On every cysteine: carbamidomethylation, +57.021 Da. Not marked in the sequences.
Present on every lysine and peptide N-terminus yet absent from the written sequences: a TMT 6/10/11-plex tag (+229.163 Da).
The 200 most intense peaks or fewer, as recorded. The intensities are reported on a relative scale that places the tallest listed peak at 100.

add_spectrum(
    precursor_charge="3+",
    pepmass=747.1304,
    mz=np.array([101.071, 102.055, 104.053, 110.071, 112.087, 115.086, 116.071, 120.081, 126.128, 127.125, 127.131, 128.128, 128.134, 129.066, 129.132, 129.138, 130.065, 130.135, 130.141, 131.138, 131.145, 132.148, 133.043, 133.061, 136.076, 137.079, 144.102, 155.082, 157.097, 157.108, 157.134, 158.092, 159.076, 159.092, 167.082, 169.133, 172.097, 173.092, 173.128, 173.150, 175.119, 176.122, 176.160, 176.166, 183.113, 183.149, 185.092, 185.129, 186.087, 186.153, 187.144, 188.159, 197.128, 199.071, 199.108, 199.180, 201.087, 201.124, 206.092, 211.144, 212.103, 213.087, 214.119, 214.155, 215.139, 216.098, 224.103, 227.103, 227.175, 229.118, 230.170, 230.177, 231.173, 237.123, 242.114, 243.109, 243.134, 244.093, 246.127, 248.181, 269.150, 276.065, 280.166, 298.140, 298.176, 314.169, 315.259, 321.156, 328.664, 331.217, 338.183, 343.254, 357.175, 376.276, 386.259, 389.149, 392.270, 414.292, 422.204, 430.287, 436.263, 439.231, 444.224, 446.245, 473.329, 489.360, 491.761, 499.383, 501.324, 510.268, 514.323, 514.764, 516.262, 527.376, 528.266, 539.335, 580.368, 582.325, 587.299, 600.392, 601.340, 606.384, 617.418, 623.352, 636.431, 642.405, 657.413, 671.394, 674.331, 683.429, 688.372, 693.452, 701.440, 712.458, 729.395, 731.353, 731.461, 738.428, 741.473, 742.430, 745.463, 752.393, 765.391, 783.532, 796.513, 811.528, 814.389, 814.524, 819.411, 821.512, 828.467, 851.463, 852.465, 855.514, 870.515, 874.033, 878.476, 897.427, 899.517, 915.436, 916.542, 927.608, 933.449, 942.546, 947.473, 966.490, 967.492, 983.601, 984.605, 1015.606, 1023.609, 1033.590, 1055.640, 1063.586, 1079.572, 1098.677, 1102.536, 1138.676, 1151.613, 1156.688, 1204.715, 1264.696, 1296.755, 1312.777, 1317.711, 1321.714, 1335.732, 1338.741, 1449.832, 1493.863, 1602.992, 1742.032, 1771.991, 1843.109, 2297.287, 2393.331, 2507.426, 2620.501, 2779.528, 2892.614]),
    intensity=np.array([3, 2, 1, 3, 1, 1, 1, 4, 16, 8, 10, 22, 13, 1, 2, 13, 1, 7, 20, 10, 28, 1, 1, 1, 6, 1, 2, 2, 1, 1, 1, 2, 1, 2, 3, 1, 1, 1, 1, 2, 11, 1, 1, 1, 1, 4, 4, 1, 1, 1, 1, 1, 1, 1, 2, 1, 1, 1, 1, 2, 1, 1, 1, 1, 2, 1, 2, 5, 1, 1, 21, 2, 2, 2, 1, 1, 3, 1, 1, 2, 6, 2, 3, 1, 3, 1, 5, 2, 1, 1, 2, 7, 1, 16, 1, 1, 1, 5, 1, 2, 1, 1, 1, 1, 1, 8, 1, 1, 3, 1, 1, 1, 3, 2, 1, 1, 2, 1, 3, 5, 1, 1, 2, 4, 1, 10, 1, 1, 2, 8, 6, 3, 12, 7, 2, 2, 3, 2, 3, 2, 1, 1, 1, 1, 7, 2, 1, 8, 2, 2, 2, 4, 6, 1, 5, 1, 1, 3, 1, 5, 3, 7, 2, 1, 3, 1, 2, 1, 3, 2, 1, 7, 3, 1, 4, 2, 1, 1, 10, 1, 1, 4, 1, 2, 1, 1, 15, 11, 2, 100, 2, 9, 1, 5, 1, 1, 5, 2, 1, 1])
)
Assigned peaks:
m/z 101.07: immonium Q
m/z 126.13: reporter
m/z 127.13: reporter
m/z 127.13: reporter
m/z 128.13: reporter
m/z 128.13: reporter
m/z 129.13: reporter
m/z 129.14: reporter
m/z 130.14: reporter
m/z 130.14: reporter
m/z 131.14: reporter
m/z 131.15: reporter
m/z 132.15: reporter isotope
m/z 230.17: tag ion
m/z 231.17: tag ion isotope
m/z 331.22: b1
m/z 376.28: y1
m/z 430.29: b2
m/z 473.33: a3
m/z 489.36: y2
m/z 501.32: b3
m/z 600.39: b4
m/z 617.42: y3
m/z 683.43: b5-18
m/z 701.44: b5
m/z 731.46: y4
m/z 796.51: b6-18
m/z 814.52: b6
m/z 899.52: y6-17
m/z 916.54: y6
m/z 927.61: b7
m/z 1015.61: y7
m/z 1312.78: y10
Top hit: TVAVTIIPSIVNANQIK (confident, 99%)
Modifications: only the fixed ones
Formula: C96[13C]8H181N23[15N]2O28
Theoretical neutral mass: 2238.3717 Da
Matched intensity: 37%
Bonds covered: 13 of 16
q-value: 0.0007
Protein: Copper-transporting ATPase 1 (ATP7A, Q04656)
Protein's organism: Homo sapiens
Order taken from the database: P8-I10, N12-A13

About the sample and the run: The sample under study is from Homo sapiens. Conditions of this sample: material: esophageal biopsy; multiplexed: Barrett's esophagus, paired adjacent normal and non-Barrett's control biopsies. Enzymatic digestion was performed using trypsin. For these measurements the instrument was Q Exactive HF-X. The peak lists were processed by MaxQuant, which moves fragments of known charge to their 1+ m/z.